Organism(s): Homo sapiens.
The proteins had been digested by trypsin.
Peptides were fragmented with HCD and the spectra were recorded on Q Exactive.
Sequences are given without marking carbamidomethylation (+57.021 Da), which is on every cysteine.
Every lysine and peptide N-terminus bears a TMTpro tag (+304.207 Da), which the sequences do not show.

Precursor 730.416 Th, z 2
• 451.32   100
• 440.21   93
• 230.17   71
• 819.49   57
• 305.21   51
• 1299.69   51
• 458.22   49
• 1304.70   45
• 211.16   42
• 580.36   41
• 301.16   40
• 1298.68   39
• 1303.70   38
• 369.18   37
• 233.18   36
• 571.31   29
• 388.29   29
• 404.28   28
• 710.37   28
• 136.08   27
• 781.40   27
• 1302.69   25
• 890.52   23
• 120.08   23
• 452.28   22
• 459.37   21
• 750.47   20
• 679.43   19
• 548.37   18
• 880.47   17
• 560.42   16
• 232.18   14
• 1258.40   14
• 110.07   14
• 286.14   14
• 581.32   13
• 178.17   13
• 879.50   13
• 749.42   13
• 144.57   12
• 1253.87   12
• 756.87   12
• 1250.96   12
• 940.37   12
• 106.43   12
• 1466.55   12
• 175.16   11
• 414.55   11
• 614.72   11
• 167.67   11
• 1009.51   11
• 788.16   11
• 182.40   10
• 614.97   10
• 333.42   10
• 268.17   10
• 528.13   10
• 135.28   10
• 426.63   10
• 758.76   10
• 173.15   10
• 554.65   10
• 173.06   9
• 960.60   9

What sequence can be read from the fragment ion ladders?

Neutral precursor mass: 1458.817 Da, from m/z 730.416 at charge 2+.

y series | from C-terminus | start H2O + H+ (19.018):
y1 451.32: +432.30 = K(+304.21)
y2 580.36: +129.04 = E
y3 679.43: +99.07 = V
y4 750.47: +71.04 = A
y5 879.50: +129.03 = E
Last y ion to MH+: 580.32 = a gap, perhaps E + F, after taking off the terminal +304.21

For the b series, read from the N-terminus and start from a proton (1.007):
b1 452.28: +451.27 = F with the terminal +304.21
b2 581.32: +129.04 = E
b3 710.37: +129.05 = E
b4 781.40: +71.03 = A
b5 880.47: +99.07 = V
b6 1009.51: +129.04 = E
Gap between the last b ion and the whole peptide (MH+, less water): 432.30 = K(+304.21)

FEEAVEK, calculated mass 1458.822 Da, is the peptide that was matched.

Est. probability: 99%
Assignments: 120.08 -> immonium F, 305.21 -> tag ion, 451.32 -> y1, 452.28 -> b1, 580.36 -> y2, 581.32 -> b2, 679.43 -> y3, 710.37 -> b3, 750.47 -> y4, 781.40 -> b4, 879.50 -> y5, 880.47 -> b5, 1009.51 -> b6